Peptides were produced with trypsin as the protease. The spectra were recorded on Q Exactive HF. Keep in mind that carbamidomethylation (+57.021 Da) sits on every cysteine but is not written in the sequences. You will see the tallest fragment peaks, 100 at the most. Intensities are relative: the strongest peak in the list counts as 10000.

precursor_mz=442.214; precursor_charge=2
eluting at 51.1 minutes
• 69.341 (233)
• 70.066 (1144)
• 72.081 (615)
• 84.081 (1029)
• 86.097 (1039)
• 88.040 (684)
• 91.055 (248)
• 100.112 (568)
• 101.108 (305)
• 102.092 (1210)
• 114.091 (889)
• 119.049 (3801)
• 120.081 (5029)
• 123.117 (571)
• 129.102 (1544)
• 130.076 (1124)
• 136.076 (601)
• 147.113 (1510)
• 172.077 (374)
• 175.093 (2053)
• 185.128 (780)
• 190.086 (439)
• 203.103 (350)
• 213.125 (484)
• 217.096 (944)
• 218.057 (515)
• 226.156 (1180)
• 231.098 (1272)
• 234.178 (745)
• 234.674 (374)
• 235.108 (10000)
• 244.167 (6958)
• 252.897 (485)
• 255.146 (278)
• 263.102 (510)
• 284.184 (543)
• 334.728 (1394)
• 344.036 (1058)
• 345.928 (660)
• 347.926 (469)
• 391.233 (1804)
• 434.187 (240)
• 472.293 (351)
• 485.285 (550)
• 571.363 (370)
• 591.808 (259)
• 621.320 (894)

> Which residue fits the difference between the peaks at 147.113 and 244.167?
Observed 97.054, residue mass 97.053, matched to proline (P).

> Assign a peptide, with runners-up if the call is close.
#1 DFTEFPK: 0.90

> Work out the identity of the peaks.
mz,ion
70.066,imm P
84.081,imm K-NH3
88.040,a1
101.108,imm K
120.081,imm F
129.102,y1-H2O
147.113,y1
203.103,int(TE-CO)
226.156,y2-H2O
231.098,int(TE)
235.108,a2
244.167,y2
263.102,b2
391.233,y3
621.320,y5

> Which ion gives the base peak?
The ion observed at m/z 235.108 is a2. It represents the first 2 residues (DF), charge 1+, minus CO.

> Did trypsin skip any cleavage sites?
None.

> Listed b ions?
b2.